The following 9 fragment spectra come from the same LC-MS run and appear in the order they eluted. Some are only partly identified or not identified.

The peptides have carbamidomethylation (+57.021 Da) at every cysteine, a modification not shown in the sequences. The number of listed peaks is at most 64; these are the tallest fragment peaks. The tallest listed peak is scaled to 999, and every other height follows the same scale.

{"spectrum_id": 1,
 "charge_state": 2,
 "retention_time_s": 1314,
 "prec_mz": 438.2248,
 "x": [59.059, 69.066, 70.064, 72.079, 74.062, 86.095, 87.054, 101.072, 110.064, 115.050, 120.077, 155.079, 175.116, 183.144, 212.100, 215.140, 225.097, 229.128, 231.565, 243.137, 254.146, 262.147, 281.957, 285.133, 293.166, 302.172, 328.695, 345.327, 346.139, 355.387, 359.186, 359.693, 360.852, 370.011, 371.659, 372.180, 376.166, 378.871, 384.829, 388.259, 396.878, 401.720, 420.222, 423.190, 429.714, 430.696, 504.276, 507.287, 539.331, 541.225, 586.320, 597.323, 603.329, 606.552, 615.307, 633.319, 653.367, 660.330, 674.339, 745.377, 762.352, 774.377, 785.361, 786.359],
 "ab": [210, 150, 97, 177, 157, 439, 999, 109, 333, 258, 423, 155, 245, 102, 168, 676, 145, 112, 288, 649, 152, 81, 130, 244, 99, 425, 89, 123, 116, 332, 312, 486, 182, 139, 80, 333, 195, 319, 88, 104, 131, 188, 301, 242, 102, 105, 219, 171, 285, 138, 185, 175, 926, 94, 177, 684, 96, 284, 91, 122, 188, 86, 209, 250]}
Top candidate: LEELESR (0.70)
Neutral mass: 874.435 Da
Assigned peaks: 86.095 = imm L/I; 175.116 = y1; 215.140 = a2; 243.137 = b2; 262.147 = y2; 372.180 = b3; 429.714 = precursor-NH3++; 504.276 = y4; 615.307 = y5-H2O; 633.319 = y5; 762.352 = y6

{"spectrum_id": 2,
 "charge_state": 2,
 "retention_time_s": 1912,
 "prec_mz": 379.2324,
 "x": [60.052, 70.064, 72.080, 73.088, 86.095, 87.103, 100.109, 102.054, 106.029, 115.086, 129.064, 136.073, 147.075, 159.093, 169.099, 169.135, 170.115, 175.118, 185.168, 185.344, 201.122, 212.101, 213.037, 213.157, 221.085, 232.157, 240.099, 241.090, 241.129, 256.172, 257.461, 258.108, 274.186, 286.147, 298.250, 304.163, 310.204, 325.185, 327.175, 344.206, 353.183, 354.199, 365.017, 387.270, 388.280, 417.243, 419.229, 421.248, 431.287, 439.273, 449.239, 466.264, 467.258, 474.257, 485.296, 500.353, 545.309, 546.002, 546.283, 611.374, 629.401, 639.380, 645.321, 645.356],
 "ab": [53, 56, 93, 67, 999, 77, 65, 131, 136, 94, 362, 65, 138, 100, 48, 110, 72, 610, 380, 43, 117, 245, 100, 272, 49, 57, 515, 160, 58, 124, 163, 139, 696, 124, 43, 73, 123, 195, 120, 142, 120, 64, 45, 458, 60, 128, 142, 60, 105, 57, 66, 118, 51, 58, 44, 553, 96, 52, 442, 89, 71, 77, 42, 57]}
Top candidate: not identified
Neutral mass: 756.450 Da

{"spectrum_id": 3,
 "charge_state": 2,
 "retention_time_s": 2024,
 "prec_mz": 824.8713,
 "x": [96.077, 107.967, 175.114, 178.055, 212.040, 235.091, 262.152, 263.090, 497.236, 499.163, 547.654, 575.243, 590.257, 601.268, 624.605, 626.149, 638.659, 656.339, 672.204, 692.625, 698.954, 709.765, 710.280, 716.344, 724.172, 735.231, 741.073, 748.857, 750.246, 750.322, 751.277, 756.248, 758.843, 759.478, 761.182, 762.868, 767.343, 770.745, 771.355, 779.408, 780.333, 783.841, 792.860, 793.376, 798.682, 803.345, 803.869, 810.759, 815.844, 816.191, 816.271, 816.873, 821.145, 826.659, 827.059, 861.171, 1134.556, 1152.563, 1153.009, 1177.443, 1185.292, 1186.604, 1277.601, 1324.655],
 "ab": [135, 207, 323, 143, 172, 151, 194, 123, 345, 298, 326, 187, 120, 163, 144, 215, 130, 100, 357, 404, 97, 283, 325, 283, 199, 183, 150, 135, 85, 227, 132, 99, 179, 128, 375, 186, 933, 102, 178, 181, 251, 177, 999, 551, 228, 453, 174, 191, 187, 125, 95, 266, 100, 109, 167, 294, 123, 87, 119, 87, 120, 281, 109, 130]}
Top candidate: unassigned
Neutral mass: 1647.728 Da

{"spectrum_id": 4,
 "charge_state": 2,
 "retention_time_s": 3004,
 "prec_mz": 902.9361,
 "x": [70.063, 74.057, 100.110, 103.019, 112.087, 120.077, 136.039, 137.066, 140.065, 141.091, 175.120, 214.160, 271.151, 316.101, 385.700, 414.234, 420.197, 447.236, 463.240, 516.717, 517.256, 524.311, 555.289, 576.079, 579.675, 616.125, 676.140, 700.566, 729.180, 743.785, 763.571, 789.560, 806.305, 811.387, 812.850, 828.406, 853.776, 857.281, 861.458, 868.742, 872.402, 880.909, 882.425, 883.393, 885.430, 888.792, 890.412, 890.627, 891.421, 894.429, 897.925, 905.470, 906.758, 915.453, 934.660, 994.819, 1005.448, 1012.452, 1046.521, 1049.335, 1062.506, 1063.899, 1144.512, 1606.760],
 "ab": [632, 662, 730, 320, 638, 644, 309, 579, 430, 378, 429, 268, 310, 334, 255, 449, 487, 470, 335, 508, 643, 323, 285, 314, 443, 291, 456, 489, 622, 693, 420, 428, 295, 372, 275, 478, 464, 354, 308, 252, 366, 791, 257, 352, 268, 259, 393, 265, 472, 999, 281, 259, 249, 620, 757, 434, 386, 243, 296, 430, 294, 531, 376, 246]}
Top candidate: RAATVAETDFPEPMNR (0.90)
Theoretical neutral mass: 1803.8574 Da
Backbone bonds with an ion: 6 of 15
Neutral mass: 1803.858 Da
Assigned peaks: 70.063 = imm P; 112.087 = imm R-NH3; 175.120 = y1; 271.151 = y2-H2O; 420.197 = y3; 517.256 = y4; 872.402 = y7-H2O; 890.412 = y7; 894.429 = precursor-NH3++; 915.453 = b9; 1005.448 = y8; 1062.506 = b10

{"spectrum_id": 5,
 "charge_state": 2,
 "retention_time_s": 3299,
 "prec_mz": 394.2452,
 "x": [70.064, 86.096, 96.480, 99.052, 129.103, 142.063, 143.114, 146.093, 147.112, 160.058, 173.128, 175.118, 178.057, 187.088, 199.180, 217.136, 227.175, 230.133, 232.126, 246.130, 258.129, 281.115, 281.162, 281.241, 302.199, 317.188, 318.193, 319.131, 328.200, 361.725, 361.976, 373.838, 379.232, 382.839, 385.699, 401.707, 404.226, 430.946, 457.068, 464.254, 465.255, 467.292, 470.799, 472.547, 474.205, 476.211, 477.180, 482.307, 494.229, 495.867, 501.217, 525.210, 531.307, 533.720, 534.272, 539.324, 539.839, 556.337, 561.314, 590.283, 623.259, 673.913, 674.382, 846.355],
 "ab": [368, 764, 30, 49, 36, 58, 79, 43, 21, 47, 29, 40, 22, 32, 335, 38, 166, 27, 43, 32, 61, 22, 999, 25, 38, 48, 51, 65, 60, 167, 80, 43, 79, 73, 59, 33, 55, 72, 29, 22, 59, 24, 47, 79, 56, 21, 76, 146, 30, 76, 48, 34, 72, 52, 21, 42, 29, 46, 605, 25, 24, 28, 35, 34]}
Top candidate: unassigned
Neutral mass: 786.476 Da

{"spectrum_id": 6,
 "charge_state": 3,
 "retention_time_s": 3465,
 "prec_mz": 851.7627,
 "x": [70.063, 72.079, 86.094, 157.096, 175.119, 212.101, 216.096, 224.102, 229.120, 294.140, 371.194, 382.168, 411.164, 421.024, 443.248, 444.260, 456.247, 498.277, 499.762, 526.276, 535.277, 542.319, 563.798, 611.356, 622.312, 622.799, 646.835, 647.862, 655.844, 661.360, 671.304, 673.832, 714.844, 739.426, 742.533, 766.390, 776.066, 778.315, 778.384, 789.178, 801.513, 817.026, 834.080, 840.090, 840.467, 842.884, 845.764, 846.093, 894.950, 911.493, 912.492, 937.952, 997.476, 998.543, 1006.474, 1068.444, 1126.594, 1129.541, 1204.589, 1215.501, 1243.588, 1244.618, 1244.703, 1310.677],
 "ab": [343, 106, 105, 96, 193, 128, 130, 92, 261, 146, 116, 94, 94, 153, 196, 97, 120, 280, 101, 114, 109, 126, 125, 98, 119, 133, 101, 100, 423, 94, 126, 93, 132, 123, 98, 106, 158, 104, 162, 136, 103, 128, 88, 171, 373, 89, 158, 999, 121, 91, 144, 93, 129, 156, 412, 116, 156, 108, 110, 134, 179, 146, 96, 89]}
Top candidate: EVTLVHSFTDNPSGASATQIHSVR (0.99)
Theoretical neutral mass: 2552.2619 Da
Backbone bonds with an ion: 14 of 23
Neutral mass: 2552.266 Da
Assigned peaks: 70.063 = imm P; 72.079 = imm V; 86.094 = imm L/I; 175.119 = y1; 212.101 = NP internal; 216.096 = SGA internal; 229.120 = b2; 443.248 = b4; 498.277 = y4; 526.276 = y10-H2O++; 542.319 = b5; 563.798 = y11++; 611.356 = y5; 622.312 = b11++; 646.835 = y13-H2O++; 655.844 = y13++; 661.360 = b6-H2O; 739.426 = y6; 778.384 = b15++; 840.467 = y7; 845.764 = precursor-H2O+++; 846.093 = precursor-NH3+++; 911.493 = y8; 937.952 = y18++; 997.476 = y19-H2O++; 998.543 = y9; 1006.474 = y19++; 1126.594 = y11; 1129.541 = b10; 1243.588 = b11; 1310.677 = y13

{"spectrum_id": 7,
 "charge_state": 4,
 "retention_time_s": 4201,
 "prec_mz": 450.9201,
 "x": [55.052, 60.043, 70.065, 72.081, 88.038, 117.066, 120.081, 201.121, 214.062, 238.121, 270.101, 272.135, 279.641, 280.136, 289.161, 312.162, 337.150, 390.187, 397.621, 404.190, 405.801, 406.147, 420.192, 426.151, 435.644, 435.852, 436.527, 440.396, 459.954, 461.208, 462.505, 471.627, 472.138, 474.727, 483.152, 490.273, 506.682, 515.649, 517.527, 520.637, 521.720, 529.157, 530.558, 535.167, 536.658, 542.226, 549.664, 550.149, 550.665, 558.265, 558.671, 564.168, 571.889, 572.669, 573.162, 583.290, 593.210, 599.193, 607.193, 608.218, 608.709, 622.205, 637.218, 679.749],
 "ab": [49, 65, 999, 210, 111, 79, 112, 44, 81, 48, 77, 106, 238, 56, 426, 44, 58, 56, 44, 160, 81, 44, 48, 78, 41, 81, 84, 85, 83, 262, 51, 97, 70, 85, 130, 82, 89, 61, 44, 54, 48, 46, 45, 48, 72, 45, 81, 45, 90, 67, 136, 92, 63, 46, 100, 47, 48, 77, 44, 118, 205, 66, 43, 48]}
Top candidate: unidentified
Neutral mass: 1799.651 Da

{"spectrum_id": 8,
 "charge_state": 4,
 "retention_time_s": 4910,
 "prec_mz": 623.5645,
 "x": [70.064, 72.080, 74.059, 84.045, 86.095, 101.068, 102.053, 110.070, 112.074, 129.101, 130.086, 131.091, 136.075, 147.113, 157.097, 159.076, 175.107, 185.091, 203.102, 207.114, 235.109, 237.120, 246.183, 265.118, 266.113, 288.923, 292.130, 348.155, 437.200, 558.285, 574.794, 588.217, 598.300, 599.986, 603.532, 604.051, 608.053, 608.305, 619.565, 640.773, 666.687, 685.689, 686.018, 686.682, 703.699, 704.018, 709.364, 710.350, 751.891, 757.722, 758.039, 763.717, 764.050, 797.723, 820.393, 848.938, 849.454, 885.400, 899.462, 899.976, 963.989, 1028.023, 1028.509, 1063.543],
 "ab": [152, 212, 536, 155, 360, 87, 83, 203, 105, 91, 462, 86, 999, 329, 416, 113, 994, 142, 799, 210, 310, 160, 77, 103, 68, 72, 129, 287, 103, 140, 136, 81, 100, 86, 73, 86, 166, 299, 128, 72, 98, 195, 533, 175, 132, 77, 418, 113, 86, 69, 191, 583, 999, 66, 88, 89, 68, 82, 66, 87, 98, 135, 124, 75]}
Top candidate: TTYAGAETGHQLLHTMYEQLVK (0.99)
Theoretical neutral mass: 2490.2213 Da
Backbone bonds with an ion: 12 of 21
Neutral mass: 2490.229 Da
Assigned peaks: 72.080 = imm V; 74.059 = y1++; 84.045 = imm E-H2O; 86.095 = imm L/I; 110.070 = imm H; 129.101 = y1-H2O; 130.086 = y1-NH3; 131.091 = y1-NH3 iso1; 136.075 = imm Y; 147.113 = y1; 159.076 = TG internal; 175.107 = a2; 185.091 = b2-H2O; 203.102 = b2; 207.114 = YA-CO internal; 235.109 = YA internal; 246.183 = y2; 265.118 = TY internal; 292.130 = YAG internal; 348.155 = b3-H2O; 437.200 = b4; 574.794 = y9++; 598.300 = y21++++; 599.986 = y15+++; 666.687 = y17+++; 685.689 = y18+++; 709.364 = y19+++; 751.891 = y12++; 763.717 = y20+++; 764.050 = y20+++ iso1; 848.938 = y14++; 899.462 = y15++; 963.989 = y16++; 1028.023 = y18++; 1063.543 = y19++

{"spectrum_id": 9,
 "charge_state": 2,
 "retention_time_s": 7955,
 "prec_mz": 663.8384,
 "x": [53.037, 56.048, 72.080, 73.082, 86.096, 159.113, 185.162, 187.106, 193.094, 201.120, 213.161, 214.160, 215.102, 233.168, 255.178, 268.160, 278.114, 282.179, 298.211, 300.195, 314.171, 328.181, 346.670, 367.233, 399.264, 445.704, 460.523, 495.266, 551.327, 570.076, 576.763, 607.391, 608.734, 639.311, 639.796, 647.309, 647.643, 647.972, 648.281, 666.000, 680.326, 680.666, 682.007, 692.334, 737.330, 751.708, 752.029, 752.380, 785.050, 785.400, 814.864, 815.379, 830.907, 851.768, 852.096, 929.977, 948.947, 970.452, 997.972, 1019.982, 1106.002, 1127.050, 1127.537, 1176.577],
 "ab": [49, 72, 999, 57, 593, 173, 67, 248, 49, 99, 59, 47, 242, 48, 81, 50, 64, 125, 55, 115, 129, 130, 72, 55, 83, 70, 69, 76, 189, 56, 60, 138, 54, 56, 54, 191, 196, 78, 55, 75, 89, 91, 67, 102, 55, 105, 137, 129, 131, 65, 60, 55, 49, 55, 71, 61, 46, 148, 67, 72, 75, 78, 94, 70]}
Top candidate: no reliable match
Neutral mass: 1325.662 Da

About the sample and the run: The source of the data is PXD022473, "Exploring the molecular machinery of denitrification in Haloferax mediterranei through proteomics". The sample derives from Haloferax mediterranei ATCC 33500. The study characterises the membrane proteome of the haloarchaeon Haloferax mediterranei grown anaerobically with nitrate (denitrifying conditions). Membranes were solubilised with Triton X-100 into micelles, which were enriched for denitrification enzymes by two anion-exchange chromatography steps, and the crude extract and eluates were analysed by LC-MS/MS. The sample: strain: R-4 (ATCC 33500); material: membrane fraction (detergent micelles); genotype: wild type; treatment: anaerobic with 50 mM nitrate (denitrifying); time: 6 days anaerobic incubation; medium: 20% salt water with 0.5% yeast extract; extract: Triton X-100 solubilised membrane proteins; method: reversed-phase peptide LC, positive ESI QTOF, Auto MS/MS. Cleavage enzyme: trypsin. Fragment ions were generated by CID.